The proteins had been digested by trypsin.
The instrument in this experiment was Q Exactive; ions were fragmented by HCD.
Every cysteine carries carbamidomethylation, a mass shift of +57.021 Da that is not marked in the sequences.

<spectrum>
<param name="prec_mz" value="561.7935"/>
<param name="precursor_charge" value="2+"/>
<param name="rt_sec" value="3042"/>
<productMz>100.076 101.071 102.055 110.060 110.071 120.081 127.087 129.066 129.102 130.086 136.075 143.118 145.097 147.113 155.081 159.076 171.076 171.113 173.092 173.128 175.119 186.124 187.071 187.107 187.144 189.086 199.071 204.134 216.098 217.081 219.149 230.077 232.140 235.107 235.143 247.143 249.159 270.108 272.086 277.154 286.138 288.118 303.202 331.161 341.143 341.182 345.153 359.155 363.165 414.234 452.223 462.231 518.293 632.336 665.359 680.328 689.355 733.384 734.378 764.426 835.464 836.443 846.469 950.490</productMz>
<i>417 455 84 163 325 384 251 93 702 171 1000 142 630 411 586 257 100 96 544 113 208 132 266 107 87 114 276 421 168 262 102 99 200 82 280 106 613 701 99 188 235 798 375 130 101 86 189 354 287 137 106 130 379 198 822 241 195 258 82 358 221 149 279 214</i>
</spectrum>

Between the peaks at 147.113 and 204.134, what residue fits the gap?
The distance between the peaks is 57.021, which fits the residue mass of glycine (G), 57.021.

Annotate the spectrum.
y6 at 665.36, b3 at 288.12, y1-H2O at 129.10, b3-H2O at 270.11, a2 at 145.10, b2-H2O at 155.08, b2 at 173.09, imm. Q at 101.07, y2 at 204.13, y1 at 147.11, imm. F at 120.08, y5 at 518.29, y3 at 303.20, y7 at 764.43, b4 at 359.16, int. FSQ at 363.17, int. TD-H2O at 199.07, int. DA at 187.07, int. TD at 217.08, int. DA-CO at 159.08, int. DAV at 286.14, y8 at 835.46, y9 at 950.49, int. FSQ-H2O at 345.15, y1-NH3 at 130.09, int. SQ at 216.10, int. AV-CO at 143.12, y4-NH3 at 414.23, y2-H2O at 186.12, a4 at 331.16, int. VFSQ at 462.23, int. TD-CO at 189.09, y2-NH3 at 187.11, int. VF at 247.14, int. VF-CO at 219.15, b4-H2O at 341.14, int. AV at 171.11, int. FS at 235.11

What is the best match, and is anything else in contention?
ATDAVFSQVGK
Match probability: 99%
Lower-ranked matches: none

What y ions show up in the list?
y1, y2, y3, y5, y6, y7, y8 and y9.